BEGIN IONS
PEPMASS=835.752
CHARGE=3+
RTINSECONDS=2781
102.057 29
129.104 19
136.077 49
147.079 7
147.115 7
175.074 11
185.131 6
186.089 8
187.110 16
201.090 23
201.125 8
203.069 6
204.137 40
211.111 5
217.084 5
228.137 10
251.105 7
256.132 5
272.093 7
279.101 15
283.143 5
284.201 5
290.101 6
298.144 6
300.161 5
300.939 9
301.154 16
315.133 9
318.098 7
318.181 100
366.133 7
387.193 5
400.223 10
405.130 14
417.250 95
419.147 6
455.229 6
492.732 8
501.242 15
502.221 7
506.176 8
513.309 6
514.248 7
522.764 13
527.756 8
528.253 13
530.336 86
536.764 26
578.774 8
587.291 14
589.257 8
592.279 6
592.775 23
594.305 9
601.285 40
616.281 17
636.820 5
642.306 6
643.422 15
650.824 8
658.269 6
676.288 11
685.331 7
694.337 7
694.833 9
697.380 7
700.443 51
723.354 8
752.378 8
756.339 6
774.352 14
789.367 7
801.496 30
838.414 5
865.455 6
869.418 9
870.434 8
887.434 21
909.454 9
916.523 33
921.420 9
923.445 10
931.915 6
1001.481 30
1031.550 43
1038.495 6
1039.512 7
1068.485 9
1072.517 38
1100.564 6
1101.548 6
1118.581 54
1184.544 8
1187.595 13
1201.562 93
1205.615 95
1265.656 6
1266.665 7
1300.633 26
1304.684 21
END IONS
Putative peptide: YDSIHGTLNAEVSSDDTGIIVNGK
Probability: 0.99
Mods: none | Molecular formula: C106H169N29O41 | Calculated mass: 2504.2031 Da | Explained intensity: 86% | Bond coverage: 20 of 23 | Neutral mass: 2504.234 Da
Peak assignments: 102.057 (imm(E)); 129.104 (y1-H2O); 136.077 (imm(Y)); 147.079 (internal-SS-CO); 147.115 (y1); 175.074 (internal-SS); 186.089 (internal-NA); 187.110 (y2-NH3); 201.090 (internal-AE); 201.125 (internal-SI); 203.069 (internal-DS); 204.137 (y2); 217.084 (internal-DT); 228.137 (internal-LN); 251.105 (a2); 272.093 (internal-SSD-H2O); 279.101 (b2); 284.201 (internal-GII); 290.101 (internal-SSD); 300.161 (internal-AEV); 301.154 (y3-NH3); 315.133 (internal-NAE); 318.098 (internal-SDD); 318.181 (y3); 366.133 (b3); 387.193 (internal-AEVS); 400.223 (y4-NH3); 405.130 (internal-SSDD); 417.250 (y4); 419.147 (internal-SDDT); 492.732 (b9-NH3++); 501.242 (b9++); 513.309 (y5-NH3); 527.756 (b10-H2O++); 528.253 (b10-NH3++); 530.336 (y5); 536.764 (b10++); 592.279 (b11-H2O++); 592.775 (b11-NH3++); 594.305 (y12-H2O++); 601.285 (b11++); 616.281 (b5); 642.306 (b12-NH3++); 643.422 (y6); 650.824 (b12++); 685.331 (b13-H2O++); 694.337 (b13++); 694.833 (b13++ M+1); 700.443 (y7); 756.339 (b7-H2O); 774.352 (b7); 801.496 (y8); 869.418 (b8-H2O); 887.434 (b8); 916.523 (y9); 931.915 (b18++); 1001.481 (b9); 1031.550 (y10); 1072.517 (b10); 1100.564 (y11-H2O); 1101.548 (y11-NH3); 1118.581 (y11); 1184.544 (b11-NH3); 1187.595 (y12-H2O); 1201.562 (b11); 1205.615 (y12); 1300.633 (b12); 1304.684 (y13)

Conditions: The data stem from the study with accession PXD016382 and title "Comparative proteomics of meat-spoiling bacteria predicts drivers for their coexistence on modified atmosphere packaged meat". Conditions of this sample: material: bacterial cells; medium: meat simulation medium; time: exponential growth phase. Digestion was done with trypsin. Precursors were fragmented using HCD; instrument: Q Exactive HF-X.